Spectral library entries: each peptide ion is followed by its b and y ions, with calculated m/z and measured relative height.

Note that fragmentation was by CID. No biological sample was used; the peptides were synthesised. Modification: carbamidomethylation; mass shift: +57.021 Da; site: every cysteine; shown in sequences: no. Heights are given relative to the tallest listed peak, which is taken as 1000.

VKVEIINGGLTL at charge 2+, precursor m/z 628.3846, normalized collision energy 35
228.17/100 <b2>
233.15/350 <y2>
327.24/20 <b3>
341.73/150 <b6++>
346.23/20 <y3>
427.26/30 <b8++>
456.28/220 <b4>
460.28/120 <y5>
512.31/30 <b10++>
562.84/940 <b11++>
569.37/700 <b5>
574.32/720 <y6>
578.85/50 <y11++>
682.45/1000 <b6>
687.40/660 <y7>
796.49/270 <b7>
800.49/230 <y8>
853.51/40 <b8>
910.54/70 <b9>
929.53/70 <y9>
1023.62/710 <b10>
1028.60/170 <y10>
1124.67/120 <b11>

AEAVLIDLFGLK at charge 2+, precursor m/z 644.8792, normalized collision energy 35
201.09/120 <b2>
260.20/20 <y2>
272.12/210 <b3>
317.22/80 <y3>
371.19/250 <b4>
403.24/30 <y7++>
459.79/60 <y8++>
464.29/130 <y4>
484.28/400 <b5>
509.32/80 <y9++>
544.84/400 <y10++>
577.37/30 <y5>
597.36/700 <b6>
609.36/110 <y11++>
692.40/1000 <y6>
712.39/30 <b7>
805.48/830 <y7>
825.47/100 <b8>
918.57/670 <y8>
972.54/90 <b9>
1017.63/130 <y9>
1029.56/40 <b10>
1088.67/290 <y10>
1142.65/80 <b11>

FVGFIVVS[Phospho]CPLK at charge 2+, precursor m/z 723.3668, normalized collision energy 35
247.14/180 <b2>
260.20/30 <y2>
304.17/180 <b3>
357.25/170 <y3>
392.18/30 <y6++>
451.23/300 <b4>
498.25/70 <y8++>
517.28/400 <y4>
564.32/590 <b5>
571.79/90 <y9++>
600.30/110 <y10++>
649.83/100 <y11++>
663.39/550 <b6>
684.28/840 <y5>
762.45/380 <b7>
783.35/330 <y6>
882.42/1000 <y7>
929.45/40 <b8>
995.50/730 <y8>
1089.48/50 <b9>
1142.57/100 <y9>
1186.54/20 <b10>
1199.59/490 <y10>
1298.66/10 <y11>
1299.62/70 <b11>

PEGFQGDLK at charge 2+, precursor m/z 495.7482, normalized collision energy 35
147.11/50 <y1>
216.63/10 <y4++>
227.10/210 <b2>
260.20/630 <y2>
280.66/20 <y5++>
284.12/100 <b3>
354.19/30 <y6++>
375.22/50 <y3>
382.70/90 <y7++>
431.19/110 <b4>
432.25/190 <y4>
447.22/40 <y8++>
559.25/100 <b5>
560.30/130 <y5>
616.27/60 <b6>
707.37/170 <y6>
731.30/1000 <b7>
764.39/900 <y7>
844.38/80 <b8>
893.44/240 <y8>

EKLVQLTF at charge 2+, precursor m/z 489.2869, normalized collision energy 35
166.09/500 <y1>
258.14/37 <b2>
267.13/222 <y2>
371.23/74 <b3>
380.22/315 <y3>
406.75/1000 <b7++>
424.77/56 <y7++>
470.30/204 <b4>
508.28/426 <y4>
598.36/148 <b5>
607.34/74 <y5>
711.44/74 <b6>
720.43/93 <y6>
812.49/593 <b7>

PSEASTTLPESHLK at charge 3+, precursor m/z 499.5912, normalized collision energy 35
185.09/20 <b2>
199.13/20 <y3++>
260.20/20 <y2>
314.13/30 <b3>
355.70/800 <y6++>
385.17/270 <b4>
397.26/20 <y3>
412.24/100 <y7++>
462.76/50 <y8++>
472.20/80 <b5>
484.29/110 <y4>
513.28/20 <y9++>
556.80/30 <y10++>
573.25/30 <b6>
592.32/40 <y11++>
613.33/70 <y5>
619.29/30 <b12++>
656.84/170 <y12++>
674.30/190 <b7>
675.83/70 <b13++>
700.36/120 <y13++>
710.38/1000 <y6>
787.38/50 <b8>
823.47/30 <y7>

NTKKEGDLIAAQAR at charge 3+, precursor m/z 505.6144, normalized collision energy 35
172.60/40 <b3++>
175.12/70 <y1>
216.10/10 <b2>
223.13/10 <y4++>
246.16/50 <y2>
258.65/60 <y5++>
301.17/30 <b5++>
315.19/90 <y6++>
329.68/170 <b6++>
344.19/130 <b3>
371.73/90 <y7++>
374.21/160 <y3>
387.19/80 <b7++>
429.25/190 <y8++>
443.74/310 <b8++>
445.25/480 <y4>
457.76/70 <y9++>
472.29/110 <b4>
500.28/50 <b9++>
516.29/1000 <y5>
522.28/60 <y10++>
535.80/340 <b10++>
571.31/160 <b11++>
586.33/140 <y11++>
601.33/100 <b5>
629.37/180 <y6>
635.34/140 <b12++>
658.35/410 <b6>
670.86/50 <b13++>
700.90/190 <y13++>
742.46/40 <y7>
773.38/40 <b7>
886.46/120 <b8>
999.55/20 <b9>

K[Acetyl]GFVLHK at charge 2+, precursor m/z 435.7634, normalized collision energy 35
147.11/780 <y1>
228.13/220 <b2>
237.64/20 <b4++>
248.67/60 <y4++>
284.17/360 <y2>
322.20/90 <y5++>
350.71/70 <y6++>
362.71/90 <b6++>
375.20/470 <b3>
397.26/360 <y3>
474.27/280 <b4>
496.32/370 <y4>
587.36/330 <b5>
643.39/340 <y5>
700.41/240 <y6>
724.41/1000 <b6>

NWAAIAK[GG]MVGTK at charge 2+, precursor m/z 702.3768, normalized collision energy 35
248.16/60 <y2>
301.13/370 <b2>
305.18/300 <y3>
372.17/520 <b3>
389.22/130 <y6++>
404.25/150 <y4>
435.24/40 <b7++>
443.20/340 <b4>
481.28/70 <y8++>
500.76/80 <b8++>
516.80/100 <y9++>
535.29/290 <y5>
550.29/100 <b9++>
552.32/330 <y10++>
556.29/330 <b5>
627.32/390 <b6>
629.32/190 <b11++>
645.36/570 <y11++>
777.43/460 <y6>
848.47/1000 <y7>
869.46/160 <b7>
961.55/560 <y8>
1000.50/110 <b8>
1032.59/610 <y9>
1099.57/350 <b9>
1103.62/640 <y10>
1156.59/130 <b10>
1257.64/130 <b11>

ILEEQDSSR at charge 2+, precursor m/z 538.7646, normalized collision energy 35
227.18/290 <b2>
262.15/40 <y2>
296.64/20 <y5++>
349.18/90 <y3>
356.22/70 <b3>
425.68/80 <y7++>
464.21/130 <y4>
482.22/120 <y8++>
485.26/100 <b4>
592.27/150 <y5>
613.32/60 <b5>
721.31/280 <y6>
728.35/40 <b6>
815.38/20 <b7>
850.35/1000 <y7>
902.41/20 <b8>
963.44/80 <y8>

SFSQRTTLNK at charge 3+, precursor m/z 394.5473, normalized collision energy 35
235.11/140 <b2>
374.24/10 <y3>
430.75/30 <y7++>
474.27/1000 <y8++>
547.80/30 <y9++>

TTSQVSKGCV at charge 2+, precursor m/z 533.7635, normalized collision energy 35
203.10/170 <b2>
278.12/40 <y2>
335.14/80 <y3>
389.20/30 <y7++>
395.21/100 <b8++>
418.19/120 <b4>
432.72/520 <y8++>
463.23/190 <y4>
475.22/750 <b9++>
483.24/130 <y9++>
517.26/480 <b5>
550.27/1000 <y5>
604.29/110 <b6>
649.33/490 <y6>
732.39/190 <b7>
777.39/160 <y7>
789.41/90 <b8>
864.42/810 <y8>
949.44/130 <b9>

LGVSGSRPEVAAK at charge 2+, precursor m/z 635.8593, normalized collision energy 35
218.15/150 <y2>
270.18/30 <b3>
289.19/150 <y3>
329.19/10 <b7++>
357.21/30 <b4>
388.26/320 <y4>
414.23/10 <b5>
442.24/40 <b9++>
457.76/50 <y9++>
491.77/130 <b10++>
501.27/370 <b6>
527.29/150 <b11++>
550.81/390 <y11++>
562.81/80 <b12++>
579.32/520 <y12++>
614.35/340 <y6>
657.37/250 <b7>
754.42/20 <b8>
770.45/80 <y7>
857.48/100 <y8>
883.46/600 <b9>
914.51/280 <y9>
982.53/340 <b10>
1001.54/410 <y10>
1053.57/650 <b11>
1100.61/30 <y11>
1124.61/1000 <b12>
1157.63/20 <y12>